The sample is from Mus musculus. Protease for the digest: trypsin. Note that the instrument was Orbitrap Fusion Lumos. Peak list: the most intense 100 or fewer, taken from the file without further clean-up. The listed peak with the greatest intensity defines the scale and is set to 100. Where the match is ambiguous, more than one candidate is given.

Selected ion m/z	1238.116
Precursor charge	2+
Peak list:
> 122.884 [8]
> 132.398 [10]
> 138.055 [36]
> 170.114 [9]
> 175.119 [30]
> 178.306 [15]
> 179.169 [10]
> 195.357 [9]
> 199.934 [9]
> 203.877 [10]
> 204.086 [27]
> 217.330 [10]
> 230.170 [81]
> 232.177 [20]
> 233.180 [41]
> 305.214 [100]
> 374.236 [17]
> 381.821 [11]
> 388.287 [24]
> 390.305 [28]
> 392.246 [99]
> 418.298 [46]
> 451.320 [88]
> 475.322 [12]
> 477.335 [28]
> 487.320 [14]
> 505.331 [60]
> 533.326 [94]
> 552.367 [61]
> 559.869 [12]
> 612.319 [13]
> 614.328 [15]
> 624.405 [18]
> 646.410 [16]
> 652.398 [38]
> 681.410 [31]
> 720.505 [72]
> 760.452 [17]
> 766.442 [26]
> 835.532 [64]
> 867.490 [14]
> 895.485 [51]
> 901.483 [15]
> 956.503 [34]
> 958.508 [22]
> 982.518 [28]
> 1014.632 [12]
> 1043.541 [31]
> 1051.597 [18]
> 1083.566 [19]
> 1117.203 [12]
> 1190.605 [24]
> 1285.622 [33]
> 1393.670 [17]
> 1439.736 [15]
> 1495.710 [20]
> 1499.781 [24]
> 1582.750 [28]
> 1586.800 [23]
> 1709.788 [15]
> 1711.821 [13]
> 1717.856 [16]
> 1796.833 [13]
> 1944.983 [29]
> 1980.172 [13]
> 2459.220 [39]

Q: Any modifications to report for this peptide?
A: Yes, it has a TMTpro tag on the N-terminus and a TMTpro tag on K17.

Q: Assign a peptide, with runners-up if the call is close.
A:
#1 (tmtpro)-SLFNESTSDFSGMSETK(tmtpro) (confidence 99%)

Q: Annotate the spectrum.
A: 305.214 tag ion; 392.246 b1; 451.320 y1; 552.367 y2; 505.331 b2; 895.485 b5; 652.398 b3; 956.503 y6; 1285.622 b9; 1043.541 y7; 681.410 y3; 982.518 b6; 477.335 a2; 766.442 b4; 1190.605 y8; 1083.566 b7; 624.405 a3; 1709.788 y13; 867.490 a5; 487.320 b2-H2O

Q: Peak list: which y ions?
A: y1, y2, y3, y6, y7, y8 and y13.